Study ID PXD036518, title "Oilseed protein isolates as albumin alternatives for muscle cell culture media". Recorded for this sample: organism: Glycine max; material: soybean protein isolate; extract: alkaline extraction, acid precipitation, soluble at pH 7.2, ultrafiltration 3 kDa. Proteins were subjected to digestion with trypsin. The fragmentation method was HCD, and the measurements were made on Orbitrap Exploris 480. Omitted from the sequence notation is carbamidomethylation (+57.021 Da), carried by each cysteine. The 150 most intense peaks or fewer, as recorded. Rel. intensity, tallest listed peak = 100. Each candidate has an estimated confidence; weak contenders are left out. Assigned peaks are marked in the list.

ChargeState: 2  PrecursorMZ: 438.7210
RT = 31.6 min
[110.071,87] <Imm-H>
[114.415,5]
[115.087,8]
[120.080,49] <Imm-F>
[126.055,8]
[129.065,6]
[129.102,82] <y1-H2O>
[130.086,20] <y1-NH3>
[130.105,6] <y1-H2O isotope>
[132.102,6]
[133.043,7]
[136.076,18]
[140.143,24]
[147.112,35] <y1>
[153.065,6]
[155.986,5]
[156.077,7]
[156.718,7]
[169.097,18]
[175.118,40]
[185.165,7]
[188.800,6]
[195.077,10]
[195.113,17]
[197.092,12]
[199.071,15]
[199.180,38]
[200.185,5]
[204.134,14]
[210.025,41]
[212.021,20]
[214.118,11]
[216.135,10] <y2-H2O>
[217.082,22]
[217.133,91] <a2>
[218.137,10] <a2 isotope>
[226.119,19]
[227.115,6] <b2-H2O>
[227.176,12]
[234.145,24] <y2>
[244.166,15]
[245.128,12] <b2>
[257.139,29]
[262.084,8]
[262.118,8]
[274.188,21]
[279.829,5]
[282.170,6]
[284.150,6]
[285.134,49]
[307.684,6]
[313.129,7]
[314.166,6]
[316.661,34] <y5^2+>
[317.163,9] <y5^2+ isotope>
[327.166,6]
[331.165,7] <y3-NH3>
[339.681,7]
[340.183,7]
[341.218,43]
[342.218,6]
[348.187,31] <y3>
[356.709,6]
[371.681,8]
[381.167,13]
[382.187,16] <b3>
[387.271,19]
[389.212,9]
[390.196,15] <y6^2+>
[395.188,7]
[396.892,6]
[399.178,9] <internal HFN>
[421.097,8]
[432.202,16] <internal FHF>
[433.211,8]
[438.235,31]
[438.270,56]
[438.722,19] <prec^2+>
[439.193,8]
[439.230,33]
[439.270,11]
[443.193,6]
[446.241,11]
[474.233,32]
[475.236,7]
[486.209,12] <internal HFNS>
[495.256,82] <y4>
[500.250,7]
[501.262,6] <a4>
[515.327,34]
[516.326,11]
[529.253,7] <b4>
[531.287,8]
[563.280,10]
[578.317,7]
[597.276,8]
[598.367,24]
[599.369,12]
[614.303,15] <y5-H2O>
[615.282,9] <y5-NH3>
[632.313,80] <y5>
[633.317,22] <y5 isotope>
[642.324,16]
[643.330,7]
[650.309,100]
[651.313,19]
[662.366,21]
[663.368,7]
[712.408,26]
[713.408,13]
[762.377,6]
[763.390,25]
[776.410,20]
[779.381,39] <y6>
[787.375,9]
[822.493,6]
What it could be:
1. PFHFNSK: 99%
PTMs: none
Precursor mass error: -1.8 ppm
Explained intensity: 39%
Bonds covered: 6 of 6
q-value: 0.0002
Order taken from the database: none